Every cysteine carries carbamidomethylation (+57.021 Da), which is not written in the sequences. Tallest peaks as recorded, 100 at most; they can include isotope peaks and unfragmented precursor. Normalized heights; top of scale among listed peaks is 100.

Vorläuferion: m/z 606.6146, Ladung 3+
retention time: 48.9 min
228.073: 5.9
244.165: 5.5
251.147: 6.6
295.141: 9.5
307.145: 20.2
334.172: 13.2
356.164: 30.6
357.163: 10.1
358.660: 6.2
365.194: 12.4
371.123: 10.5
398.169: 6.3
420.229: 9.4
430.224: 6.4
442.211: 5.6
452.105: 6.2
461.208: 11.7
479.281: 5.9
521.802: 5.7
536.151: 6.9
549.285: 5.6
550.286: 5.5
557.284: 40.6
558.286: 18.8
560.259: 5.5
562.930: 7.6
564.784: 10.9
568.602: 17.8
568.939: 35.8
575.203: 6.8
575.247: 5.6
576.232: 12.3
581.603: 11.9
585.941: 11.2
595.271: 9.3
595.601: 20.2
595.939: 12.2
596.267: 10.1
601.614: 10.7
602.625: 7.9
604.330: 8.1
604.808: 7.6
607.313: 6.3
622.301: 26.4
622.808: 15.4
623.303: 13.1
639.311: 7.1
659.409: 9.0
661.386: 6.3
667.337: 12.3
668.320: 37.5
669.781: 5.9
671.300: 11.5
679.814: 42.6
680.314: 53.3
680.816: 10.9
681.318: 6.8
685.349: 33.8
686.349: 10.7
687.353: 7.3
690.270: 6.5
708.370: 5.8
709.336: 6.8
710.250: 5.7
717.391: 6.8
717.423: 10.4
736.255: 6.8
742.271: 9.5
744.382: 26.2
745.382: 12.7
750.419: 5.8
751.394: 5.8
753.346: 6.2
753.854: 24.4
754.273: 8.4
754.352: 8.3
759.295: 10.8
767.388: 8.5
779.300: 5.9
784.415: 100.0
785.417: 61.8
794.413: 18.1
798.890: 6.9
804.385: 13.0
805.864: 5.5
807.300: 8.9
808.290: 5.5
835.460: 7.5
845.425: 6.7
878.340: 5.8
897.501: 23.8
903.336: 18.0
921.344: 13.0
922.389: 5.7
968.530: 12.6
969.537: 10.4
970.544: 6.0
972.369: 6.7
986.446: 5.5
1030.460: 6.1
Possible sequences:
1. NPTFDDCAIVQHICK (0.99)
PTMs: only the fixed ones; Elemental formula: C77H120N22O25S2; Calculated mass: 1816.8236 Da; Matched intensity: 55%; Backbone bonds with an ion: 12 of 14; Order taken from the database: P2-T3, C14-K15
Fragment assignments: 295.14 (b3-H2O); 307.15 (y2); 365.19 (internal-VQH); 420.23 (y3); 442.21 (b4-H2O); 557.28 (y4); 558.29 (y4 iso1); 564.78 (y9++); 568.60 (y14+++); 568.94 (y14+++ iso1); 575.25 (b5); 576.23 (internal-PTFDD); 622.30 (y10++); 622.81 (y10++ iso1); 668.32 (y5-NH3); 671.30 (y11-NH3++); 679.81 (y11++); 680.31 (y11++ iso1); 680.82 (y11++ iso2); 681.32 (y11++ iso3); 685.35 (y5); 686.35 (y5 iso1); 687.35 (y5 iso2); 690.27 (b6); 753.35 (y12++); 767.39 (y6-NH3); 784.42 (y6); 785.42 (y6 iso1); 897.50 (y7); 903.34 (b8-H2O); 921.34 (b8); 968.53 (y8); 969.54 (y8 iso1); 970.54 (y8 iso2)

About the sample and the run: The sample under study is from Adineta vaga. Recorded for this sample: material: whole animal soluble protein extract. Enzyme: trypsin. Instrument for these spectra: timsTOF Pro.